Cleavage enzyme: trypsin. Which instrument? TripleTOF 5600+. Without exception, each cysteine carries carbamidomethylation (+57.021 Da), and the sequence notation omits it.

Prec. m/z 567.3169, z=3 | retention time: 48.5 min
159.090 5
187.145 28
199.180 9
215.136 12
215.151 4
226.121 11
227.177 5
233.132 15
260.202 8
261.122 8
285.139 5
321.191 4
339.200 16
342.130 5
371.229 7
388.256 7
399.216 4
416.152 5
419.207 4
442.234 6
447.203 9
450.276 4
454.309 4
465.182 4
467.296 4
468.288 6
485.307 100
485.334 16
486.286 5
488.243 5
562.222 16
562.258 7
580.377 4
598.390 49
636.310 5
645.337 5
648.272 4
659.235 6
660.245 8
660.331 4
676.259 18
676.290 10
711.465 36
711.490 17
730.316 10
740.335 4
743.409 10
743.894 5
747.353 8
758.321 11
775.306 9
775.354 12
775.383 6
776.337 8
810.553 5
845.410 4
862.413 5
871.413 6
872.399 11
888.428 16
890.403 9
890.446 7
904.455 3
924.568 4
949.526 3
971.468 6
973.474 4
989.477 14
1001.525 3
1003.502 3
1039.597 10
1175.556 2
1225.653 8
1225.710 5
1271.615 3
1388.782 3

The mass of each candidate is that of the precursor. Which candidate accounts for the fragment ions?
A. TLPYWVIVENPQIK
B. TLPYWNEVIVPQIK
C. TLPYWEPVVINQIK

Result: B, TLPYWNEVIVPQIK. The number of matched b and y ions is 8 for A, 10 for B and 7 for C.

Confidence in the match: 0.95
Fragment assignments:
- y2, 260.202
- y3, 388.256
- y4, 485.307
- y9, 1039.597
- y10, 1225.710
- y11, 1388.782
- y12^2+, 743.409
- b2, 215.136
- b6, 775.383
- b8, 1003.502
- y3-NH3, 371.229
- y4-H2O, 467.296
- y4-NH3, 468.288
- a2, 187.145
- PYW internal, 447.203
- imm. W, 159.090